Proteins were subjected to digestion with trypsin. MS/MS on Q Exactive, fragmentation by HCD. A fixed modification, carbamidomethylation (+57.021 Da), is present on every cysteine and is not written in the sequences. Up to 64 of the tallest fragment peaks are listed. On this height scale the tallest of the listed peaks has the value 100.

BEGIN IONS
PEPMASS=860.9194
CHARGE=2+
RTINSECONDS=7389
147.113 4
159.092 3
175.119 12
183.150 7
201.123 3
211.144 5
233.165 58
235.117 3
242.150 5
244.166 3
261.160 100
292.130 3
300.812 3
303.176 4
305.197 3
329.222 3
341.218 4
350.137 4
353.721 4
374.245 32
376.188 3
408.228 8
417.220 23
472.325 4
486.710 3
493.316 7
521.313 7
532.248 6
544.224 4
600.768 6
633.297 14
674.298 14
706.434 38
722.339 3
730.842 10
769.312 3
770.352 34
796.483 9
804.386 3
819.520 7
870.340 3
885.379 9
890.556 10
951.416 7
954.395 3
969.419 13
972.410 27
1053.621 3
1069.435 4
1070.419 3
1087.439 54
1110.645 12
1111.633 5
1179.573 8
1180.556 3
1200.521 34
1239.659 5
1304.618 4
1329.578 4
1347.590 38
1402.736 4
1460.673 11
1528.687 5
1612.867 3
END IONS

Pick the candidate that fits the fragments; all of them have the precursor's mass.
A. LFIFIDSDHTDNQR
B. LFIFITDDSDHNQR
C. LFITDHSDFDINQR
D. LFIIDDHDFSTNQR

Choose A, LFIFIDSDHTDNQR. Per candidate, the matched b and y ions number 22 for A, 16 for B, 11 for C and 11 for D.

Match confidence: 99%
Interpreted peaks: 261.160 [b2] | 233.165 [a2] | 1087.439 [y9] | 1347.590 [y11] | 1200.521 [y10] | 770.352 [y6] | 374.245 [b3] | 972.410 [y8] | 417.220 [y3] | 674.298 [y11++] | 633.297 [y5] | 175.119 [y1] | 1460.673 [y12] | 730.842 [y12++] | 885.379 [y7] | 408.228 [FIF internal] | 521.313 [b4] | 493.316 [a4] | 600.768 [y10++] | 532.248 [y4] | 544.224 [y9++] | 1069.435 [y9-H2O] | 1329.578 [y11-H2O] | 303.176 [y2] | 1304.618 [b11] | 954.395 [y8-H2O] | 804.386 [y13++] | 1070.419 [y9-NH3] | 486.710 [y8++] | 376.188 [FID internal]